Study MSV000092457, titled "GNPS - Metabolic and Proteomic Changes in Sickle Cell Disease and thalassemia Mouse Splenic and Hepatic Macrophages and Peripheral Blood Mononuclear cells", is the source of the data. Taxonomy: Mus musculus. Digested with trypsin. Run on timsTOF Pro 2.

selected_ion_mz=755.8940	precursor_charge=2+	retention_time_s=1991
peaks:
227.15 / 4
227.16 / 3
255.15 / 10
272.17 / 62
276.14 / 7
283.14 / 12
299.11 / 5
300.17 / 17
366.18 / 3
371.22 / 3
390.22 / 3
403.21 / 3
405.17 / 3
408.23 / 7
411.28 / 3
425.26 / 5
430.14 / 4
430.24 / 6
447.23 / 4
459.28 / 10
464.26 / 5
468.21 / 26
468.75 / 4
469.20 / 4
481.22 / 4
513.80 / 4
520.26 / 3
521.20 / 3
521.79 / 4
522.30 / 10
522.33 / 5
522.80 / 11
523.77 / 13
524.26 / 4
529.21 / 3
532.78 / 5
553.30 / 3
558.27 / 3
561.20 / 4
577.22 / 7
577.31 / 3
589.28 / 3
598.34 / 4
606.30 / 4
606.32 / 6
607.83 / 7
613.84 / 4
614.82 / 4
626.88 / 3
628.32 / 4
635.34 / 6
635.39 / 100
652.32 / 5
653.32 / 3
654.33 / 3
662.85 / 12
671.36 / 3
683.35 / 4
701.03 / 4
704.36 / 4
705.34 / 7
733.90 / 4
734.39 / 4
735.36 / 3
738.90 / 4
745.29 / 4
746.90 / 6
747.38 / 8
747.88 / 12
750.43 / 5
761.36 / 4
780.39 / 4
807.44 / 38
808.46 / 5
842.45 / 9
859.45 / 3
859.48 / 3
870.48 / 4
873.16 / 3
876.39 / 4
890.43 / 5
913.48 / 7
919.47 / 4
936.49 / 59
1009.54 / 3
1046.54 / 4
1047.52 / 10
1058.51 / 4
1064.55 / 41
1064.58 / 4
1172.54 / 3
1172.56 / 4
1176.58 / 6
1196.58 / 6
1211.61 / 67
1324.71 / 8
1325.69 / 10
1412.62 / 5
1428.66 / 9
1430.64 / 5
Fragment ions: {"425.26": "y3", "635.39": "y5", "750.43": "y6", "807.44": "y7", "936.49": "y8", "468.75": "y8^2", "1064.55": "y9", "532.78": "y9^2", "1211.61": "y10", "606.32": "y10^2", "1324.71": "y11", "662.85": "y11^2", "300.17": "b2", "447.23": "b3", "761.36": "b6", "876.39": "b7", "408.23": "y3-17", "919.47": "y8-17", "1046.54": "y9-18", "1047.52": "y9-17", "523.77": "y9-18^2", "524.26": "y9-17^2", "654.33": "y11-17^2", "558.27": "b4-17", "272.17": "a2", "746.90": "precursor-18^2", "747.38": "precursor-17^2", "276.14": "internal FQ", "747.88": "precursor-17^2 iso1"}
Assignment: WLFQEGDPIHLR (prob. 0.99)
Modifications: none; Calculated mass: 1509.7728 Da; Mass error: +0.4 ppm; Explained intensity: 59%; Bond coverage: 8 of 11; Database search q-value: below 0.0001